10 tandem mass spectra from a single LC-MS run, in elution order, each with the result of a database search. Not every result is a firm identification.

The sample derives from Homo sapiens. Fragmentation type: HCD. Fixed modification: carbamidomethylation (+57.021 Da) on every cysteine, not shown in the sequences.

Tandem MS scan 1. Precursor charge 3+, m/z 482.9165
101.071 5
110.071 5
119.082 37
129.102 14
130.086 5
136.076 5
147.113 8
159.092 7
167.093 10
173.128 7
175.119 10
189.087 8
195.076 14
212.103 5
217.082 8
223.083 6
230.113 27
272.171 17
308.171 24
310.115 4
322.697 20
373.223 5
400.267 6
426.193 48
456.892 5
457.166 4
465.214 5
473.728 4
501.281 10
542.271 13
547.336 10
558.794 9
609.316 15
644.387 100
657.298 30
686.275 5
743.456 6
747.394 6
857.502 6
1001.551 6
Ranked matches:
* TQTN(deam)GSNVPFKPR [0.99]
Precursor error: +1.0 ppm
Bonds covered: 10 of 12
Observed mass: 1445.728 Da
Residues the ladder does not order: T1-Q2, G5-S6
Assignments:
- 175.119: y1
- 272.171: y2
- 400.267: y3
- 547.336: y4
- 644.387: y5
- 322.697: y5(2+)
- 743.456: y6
- 857.502: y7
- 1001.551: y9
- 501.281: y9(2+)
- 558.794: y10(2+)
- 609.316: y11(2+)
- 230.113: b2
- 212.103: b2-H2O
- 686.275: b7-H2O
- 189.087: TN(deam)-CO internal
- 217.082: TN(deam) internal
- 373.223: PFK internal
- 101.071: Imm-Q

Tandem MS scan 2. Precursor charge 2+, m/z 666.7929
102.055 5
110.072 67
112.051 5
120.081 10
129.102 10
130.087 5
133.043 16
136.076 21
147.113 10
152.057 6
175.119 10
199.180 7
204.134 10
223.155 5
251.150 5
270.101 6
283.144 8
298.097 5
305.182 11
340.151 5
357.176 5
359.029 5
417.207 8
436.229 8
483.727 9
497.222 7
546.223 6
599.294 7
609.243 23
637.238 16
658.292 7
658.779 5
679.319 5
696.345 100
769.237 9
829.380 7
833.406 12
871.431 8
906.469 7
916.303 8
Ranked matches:
* (pyro)-QVECHPYFNR [0.99]
Precursor error: -0.3 ppm
Bonds covered: 6 of 9
Observed mass: 1331.571 Da
Residues the ladder does not order: Q1-E3, F8-N9
Assignments:
- 175.119: y1
- 436.229: y3
- 599.294: y4
- 696.345: y5
- 833.406: y6
- 417.207: y6(2+)
- 497.222: y7(2+)
- 340.151: b3
- 637.238: b5
- 679.319: y5-NH3
- 609.243: a5
- 270.101: CH-CO internal
- 298.097: CH internal
- 102.055: Imm-E
- 110.072: Imm-H
- 120.081: Imm-F
- 133.043: Imm-C(cam)
- 136.076: Imm-Y

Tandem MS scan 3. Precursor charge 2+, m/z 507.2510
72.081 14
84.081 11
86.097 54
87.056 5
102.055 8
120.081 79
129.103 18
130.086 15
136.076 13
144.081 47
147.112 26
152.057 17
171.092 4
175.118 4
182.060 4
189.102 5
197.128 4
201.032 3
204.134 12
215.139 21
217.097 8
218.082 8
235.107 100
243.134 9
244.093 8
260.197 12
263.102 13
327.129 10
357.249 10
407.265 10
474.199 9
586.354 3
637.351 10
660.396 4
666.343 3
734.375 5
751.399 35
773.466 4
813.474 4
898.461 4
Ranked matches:
* N(deam)FNETFLK [0.99]
Precursor error: +0.9 ppm
Bonds covered: 6 of 7
Observed mass: 1012.487 Da
Residues the ladder does not order: E4-T5
Assignments:
- 147.112: y1
- 260.197: y2
- 407.265: y3
- 637.351: y5
- 751.399: y6
- 898.461: y7
- 263.102: b2
- 129.103: y1-H2O
- 130.086: y1-NH3
- 734.375: y6-NH3
- 235.107: a2
- 244.093: NE internal
- 84.081: Imm-K-NH3
- 86.097: Imm-L/I
- 87.056: Imm-N
- 102.055: Imm-E
- 120.081: Imm-F

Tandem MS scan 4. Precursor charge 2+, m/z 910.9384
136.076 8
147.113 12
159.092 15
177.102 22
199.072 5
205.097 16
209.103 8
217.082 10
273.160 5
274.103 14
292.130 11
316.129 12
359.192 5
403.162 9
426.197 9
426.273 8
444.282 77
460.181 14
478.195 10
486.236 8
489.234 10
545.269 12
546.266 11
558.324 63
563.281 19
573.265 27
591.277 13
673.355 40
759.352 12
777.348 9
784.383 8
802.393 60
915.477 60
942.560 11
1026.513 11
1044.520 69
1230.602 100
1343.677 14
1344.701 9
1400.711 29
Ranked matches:
* GFSEGLWEIEN(deam)NPTVK [0.90]
* GFSEGLWEIENN(deam)PTVK [0.05]
Precursor error: -0.3 ppm
Bonds covered: 12 of 15
Observed mass: 1819.862 Da
Residues the ladder does not order: G1-F2, P13-V15
Assignments for the first candidate:
- 147.113: y1
- 444.282: y4
- 558.324: y5
- 673.355: y6
- 802.393: y7
- 915.477: y8
- 1044.520: y9
- 1230.602: y10
- 1343.677: y11
- 1400.711: y12
- 205.097: b2
- 292.130: b3
- 478.195: b5
- 591.277: b6
- 777.348: b7
- 426.273: y4-H2O
- 784.383: y7-H2O
- 1026.513: y9-H2O
- 403.162: b4-H2O
- 460.181: b5-H2O
- 573.265: b6-H2O
- 759.352: b7-H2O
- 177.102: a2
- 563.281: a6
- 199.072: SE-H2O internal
- 217.082: SE internal
- 274.103: SEG internal
- 316.129: WE internal
- 486.236: EGLW internal
- 159.092: Imm-W

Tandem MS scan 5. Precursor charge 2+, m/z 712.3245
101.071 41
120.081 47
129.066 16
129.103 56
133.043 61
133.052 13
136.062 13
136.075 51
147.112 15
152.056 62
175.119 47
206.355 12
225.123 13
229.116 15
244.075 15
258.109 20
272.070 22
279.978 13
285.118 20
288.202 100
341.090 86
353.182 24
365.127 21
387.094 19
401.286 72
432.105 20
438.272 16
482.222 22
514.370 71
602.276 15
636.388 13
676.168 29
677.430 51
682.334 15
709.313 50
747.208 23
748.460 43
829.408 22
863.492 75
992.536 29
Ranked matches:
* (pyro)-QCCEDAYLILR [0.90]
Precursor error: +5.1 ppm
Bonds covered: 9 of 10
Observed mass: 1422.634 Da
Residues the ladder does not order: Q1-C2
Assignments:
- 175.119: y1
- 288.202: y2
- 401.286: y3
- 514.370: y4
- 677.430: y5
- 748.460: y6
- 863.492: y7
- 992.536: y8
- 272.070: b2
- 432.105: b3
- 676.168: b5
- 747.208: b6
- 244.075: a2
- 101.071: Imm-Q
- 133.043: Imm-C(cam)
- 136.075: Imm-Y

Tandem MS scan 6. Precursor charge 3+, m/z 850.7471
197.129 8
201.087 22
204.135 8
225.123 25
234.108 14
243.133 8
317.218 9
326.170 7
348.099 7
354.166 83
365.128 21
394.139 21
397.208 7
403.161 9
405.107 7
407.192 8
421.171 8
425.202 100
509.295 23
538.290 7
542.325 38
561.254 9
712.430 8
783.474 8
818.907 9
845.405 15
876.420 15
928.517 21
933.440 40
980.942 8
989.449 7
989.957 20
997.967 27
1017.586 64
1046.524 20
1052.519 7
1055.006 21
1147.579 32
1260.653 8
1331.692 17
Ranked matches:
* QLEALENDNFQDDPHAGLPQLGK at M+1 [0.65]
* Q(deam)LEALENDNFQDDPHAGLPQLGK [0.25]
Observed mass: 2549.219 Da (M+1 peak)
Assignments for the first candidate:
- 204.135: y2
- 317.218: y3
- 542.325: y5
- 712.430: y7
- 783.474: y8
- 1017.586: y10
- 509.295: y10(2+)
- 818.907: y15(2+)
- 876.420: y16(2+)
- 933.440: y17(2+)
- 997.967: y18(2+)
- 989.449: y18-NH3(2+)
- 225.123: b2-NH3
- 354.166: b3-NH3
- 425.202: b4-NH3
- 538.290: b5-NH3
- 201.087: EA internal
- 243.133: LE internal
- 989.957: y18-NH3(2+) iso1

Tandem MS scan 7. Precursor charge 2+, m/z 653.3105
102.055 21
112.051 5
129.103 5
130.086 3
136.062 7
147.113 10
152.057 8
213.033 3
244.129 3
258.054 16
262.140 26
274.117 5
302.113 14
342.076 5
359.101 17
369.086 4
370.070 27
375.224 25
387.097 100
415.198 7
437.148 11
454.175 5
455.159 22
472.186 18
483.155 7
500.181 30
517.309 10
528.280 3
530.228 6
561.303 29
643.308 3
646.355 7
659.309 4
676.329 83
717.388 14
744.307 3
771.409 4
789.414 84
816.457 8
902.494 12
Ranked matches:
* CNEIIN(deam)WLDK [0.99]
Precursor error: -0.5 ppm
Bonds covered: 7 of 9
Observed mass: 1304.606 Da
Residues the ladder does not order: C1-E3
Assignments:
- 147.113: y1
- 262.140: y2
- 375.224: y3
- 561.303: y4
- 676.329: y5
- 789.414: y6
- 902.494: y7
- 129.103: y1-H2O
- 130.086: y1-NH3
- 244.129: y2-H2O
- 659.309: y5-NH3
- 771.409: y6-H2O
- 258.054: b2-NH3
- 387.097: b3-NH3
- 500.181: b4-NH3
- 274.117: N(deam)W-CO internal
- 302.113: N(deam)W internal
- 415.198: IN(deam)W internal
- 528.280: IIN(deam)W internal
- 530.228: N(deam)WLD internal
- 102.055: Imm-E

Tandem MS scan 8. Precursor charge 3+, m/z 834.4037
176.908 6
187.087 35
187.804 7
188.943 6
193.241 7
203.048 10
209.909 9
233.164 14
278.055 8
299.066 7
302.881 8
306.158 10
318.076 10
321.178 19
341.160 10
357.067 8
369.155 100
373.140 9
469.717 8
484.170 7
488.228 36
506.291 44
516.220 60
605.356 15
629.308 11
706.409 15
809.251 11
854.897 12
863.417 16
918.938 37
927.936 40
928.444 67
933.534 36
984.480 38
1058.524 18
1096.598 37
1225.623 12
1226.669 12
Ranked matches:
* QAWFIENEEQEYVQTVKSSKG at M+1 [0.85]
Bonds covered: 8 of 20
Observed mass: 2500.189 Da (M+1 peak)
Residues the ladder does not order: Q1-F4, N7-E11, V13-Q14, K17-G21
Assignments:
- 506.291: y5
- 605.356: y6
- 706.409: y7
- 933.534: y9
- 1096.598: y10
- 863.417: y15(2+)
- 927.936: y16(2+)
- 984.480: y17(2+)
- 854.897: y15-NH3(2+)
- 918.938: y16-H2O(2+)
- 369.155: b3-NH3
- 516.220: b4-NH3
- 629.308: b5-NH3
- 928.444: y16(2+) iso1

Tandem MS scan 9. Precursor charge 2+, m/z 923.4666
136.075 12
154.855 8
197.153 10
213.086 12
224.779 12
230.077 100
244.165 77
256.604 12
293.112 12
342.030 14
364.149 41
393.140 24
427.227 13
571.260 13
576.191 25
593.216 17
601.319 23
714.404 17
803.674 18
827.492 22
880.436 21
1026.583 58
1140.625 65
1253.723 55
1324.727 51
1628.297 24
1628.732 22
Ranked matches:
* NN(deam)YEALNAQLLDELPK [0.80]
* N(deam)NYEALNAQLLDELPK [0.20]
Observed mass: 1844.919 Da
Assignments for the first candidate:
- 244.165: y2
- 601.319: y5
- 714.404: y6
- 827.492: y7
- 1026.583: y9
- 1140.625: y10
- 230.077: b2
- 393.140: b3
- 593.216: b5
- 576.191: b5-NH3
- 293.112: YE internal
- 364.149: YEA internal
- 427.227: LNAQ internal
- 136.075: Imm-Y

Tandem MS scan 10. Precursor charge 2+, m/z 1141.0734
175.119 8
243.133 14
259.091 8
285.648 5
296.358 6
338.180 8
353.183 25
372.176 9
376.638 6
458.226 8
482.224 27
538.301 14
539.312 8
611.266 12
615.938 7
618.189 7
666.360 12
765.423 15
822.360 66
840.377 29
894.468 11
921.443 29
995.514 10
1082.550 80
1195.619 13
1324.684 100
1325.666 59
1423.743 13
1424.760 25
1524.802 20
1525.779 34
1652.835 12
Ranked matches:
* QQLEEQTVELSTEVQSLYR at M+1 [0.90]
Bonds covered: 13 of 18
Observed mass: 2280.132 Da (M+1 peak)
Residues the ladder does not order: Q1-E5, S16-L17
Assignments:
- 175.119: y1
- 338.180: y2
- 538.301: y4
- 666.360: y5
- 765.423: y6
- 894.468: y7
- 995.514: y8
- 1082.550: y9
- 1195.619: y10
- 1324.684: y11
- 1423.743: y12
- 1524.802: y13
- 1652.835: y14
- 353.183: b3-NH3
- 482.224: b4-NH3
- 611.266: b5-NH3
- 840.377: b7-NH3
- 243.133: LE internal
- 259.091: EE internal
- 372.176: LEE internal
- 458.226: EQTV internal